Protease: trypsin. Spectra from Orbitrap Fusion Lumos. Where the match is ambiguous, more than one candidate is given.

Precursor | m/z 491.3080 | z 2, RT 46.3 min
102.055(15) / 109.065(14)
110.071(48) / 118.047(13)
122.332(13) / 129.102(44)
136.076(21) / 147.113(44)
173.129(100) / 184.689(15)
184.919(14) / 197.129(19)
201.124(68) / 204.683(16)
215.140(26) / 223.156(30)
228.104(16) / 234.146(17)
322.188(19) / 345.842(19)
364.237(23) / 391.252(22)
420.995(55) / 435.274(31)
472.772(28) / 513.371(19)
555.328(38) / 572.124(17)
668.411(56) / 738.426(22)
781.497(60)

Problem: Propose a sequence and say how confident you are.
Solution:
1) SLILHALSK (99%)

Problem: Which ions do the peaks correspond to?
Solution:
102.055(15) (?) / 109.065(14) (?)
110.071(48) (immonium H) / 118.047(13) (?)
122.332(13) (?) / 129.102(44) (y1-H2O)
136.076(21) (?) / 147.113(44) (y1)
173.129(100) (a2) / 184.689(15) (?)
184.919(14) (?) / 197.129(19) (?)
201.124(68) (b2) / 204.683(16) (?)
215.140(26) (?) / 223.156(30) (?)
228.104(16) (?) / 234.146(17) (y2)
322.188(19) (int(LHA)) / 345.842(19) (?)
364.237(23) (int(ILH)) / 391.252(22) (y7^2)
420.995(55) (?) / 435.274(31) (int(ILHA))
472.772(28) (?) / 513.371(19) (?)
555.328(38) (y5) / 572.124(17) (?)
668.411(56) (y6) / 738.426(22) (?)
781.497(60) (y7)

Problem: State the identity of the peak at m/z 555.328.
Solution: At m/z 555.328: y5, corresponding to the last 5 residues (HALSK), charge 1+.

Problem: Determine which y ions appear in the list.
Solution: y1, y2, y5, y6 and y7.

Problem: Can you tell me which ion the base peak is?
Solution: Identity of m/z 173.129: a2 - the first 2 residues (SL), charge 1+, minus CO.